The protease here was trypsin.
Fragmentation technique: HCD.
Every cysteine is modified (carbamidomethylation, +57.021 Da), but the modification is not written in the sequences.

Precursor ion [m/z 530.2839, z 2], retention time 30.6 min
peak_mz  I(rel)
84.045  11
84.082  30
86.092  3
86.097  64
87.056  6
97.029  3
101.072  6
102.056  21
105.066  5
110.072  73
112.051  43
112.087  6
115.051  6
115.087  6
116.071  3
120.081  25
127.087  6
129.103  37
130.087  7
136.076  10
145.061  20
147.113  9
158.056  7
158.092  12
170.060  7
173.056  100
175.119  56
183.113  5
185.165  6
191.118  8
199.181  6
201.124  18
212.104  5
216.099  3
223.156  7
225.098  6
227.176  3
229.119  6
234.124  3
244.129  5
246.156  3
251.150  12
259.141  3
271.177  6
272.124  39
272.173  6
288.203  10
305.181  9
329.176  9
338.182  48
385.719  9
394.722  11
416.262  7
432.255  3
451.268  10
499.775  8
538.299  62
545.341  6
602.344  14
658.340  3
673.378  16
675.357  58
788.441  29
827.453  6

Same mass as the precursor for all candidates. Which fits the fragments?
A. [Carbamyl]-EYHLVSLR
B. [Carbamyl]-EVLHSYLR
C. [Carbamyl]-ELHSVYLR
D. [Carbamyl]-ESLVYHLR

The answer is B. Totals of matched b and y ions: 3 for A, 10 for B, 4 for C and 3 for D.

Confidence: 99%
Matched peaks:
- 84.05: immonium E-H2O
- 86.10: immonium L/I
- 102.06: immonium E
- 110.07: immonium H
- 112.09: immonium R-NH3
- 136.08: immonium Y
- 145.06: a1
- 158.09: y1-NH3
- 173.06: b1
- 175.12: y1
- 223.16: internal LH-CO
- 225.10: internal HS
- 244.13: a2
- 251.15: internal LH
- 271.18: y2-NH3
- 272.12: b2
- 288.20: y2
- 329.18: y5-H2O++
- 338.18: y5++
- 385.72: y6-H2O++
- 394.72: y6++
- 451.27: y3
- 538.30: y4
- 675.36: y5
- 788.44: y6